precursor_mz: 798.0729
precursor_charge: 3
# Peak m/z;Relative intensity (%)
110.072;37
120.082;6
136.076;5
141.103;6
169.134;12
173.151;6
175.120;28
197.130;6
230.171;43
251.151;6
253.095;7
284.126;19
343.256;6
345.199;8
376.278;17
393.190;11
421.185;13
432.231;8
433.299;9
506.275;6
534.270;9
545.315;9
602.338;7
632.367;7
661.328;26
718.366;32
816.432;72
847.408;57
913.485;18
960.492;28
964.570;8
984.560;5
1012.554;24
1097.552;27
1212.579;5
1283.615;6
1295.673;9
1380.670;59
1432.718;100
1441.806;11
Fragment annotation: 110.072 is Imm-H, 169.134 is VP-CO internal, 175.120 is y1+, 197.130 is VP internal, 230.171 is tag ion, 251.151 is HL internal, 253.095 is DH internal, 284.126 is PAD internal, 345.199 is b1+, 421.185 is PADH internal, 432.231 is b2+, 534.270 is PADHL internal, 545.315 is b3+, 602.338 is b4+, 661.328 is y6+, 816.432 is b6+, 847.408 is y7+, 913.485 is b7+, 960.492 is y8+, 984.560 is a8+, 1012.554 is b8+, 1097.552 is y9+, 1212.579 is y10+, 1283.615 is y11+, 1295.673 is b11+, 1380.670 is y12+
Plausible peptides:
#1 [TMT6plex]-DSLGDVPVPADHLWGAQTER [high, 99%]
Mods: a TMT 6/10/11-plex tag on the N-terminus
Chemical formula: C102[13C]4H163N28[15N]O34
Theoretical neutral mass: 2391.2022 Da
Precursor error: -2.2 ppm
Explained intensity: 71%
Cleavages seen: 14 of 19
Protein: Fumarate hydratase class II (fumC, Q0K515)
Organism: Cupriavidus necator
Precursor neutral mass: 2391.197 Da
Order not shown by the fragments: D5-V6, G15-E19

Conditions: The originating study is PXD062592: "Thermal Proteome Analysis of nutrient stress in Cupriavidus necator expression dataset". Taxonomy: Cupriavidus necator H16. Sample conditions: strain: H16; material: cells. The peptides result from digestion with trypsin. Instrument | Q Exactive. These are deconvoluted peaks, so an ion of higher charge, the precursor included, can appear at its 1+ m/z.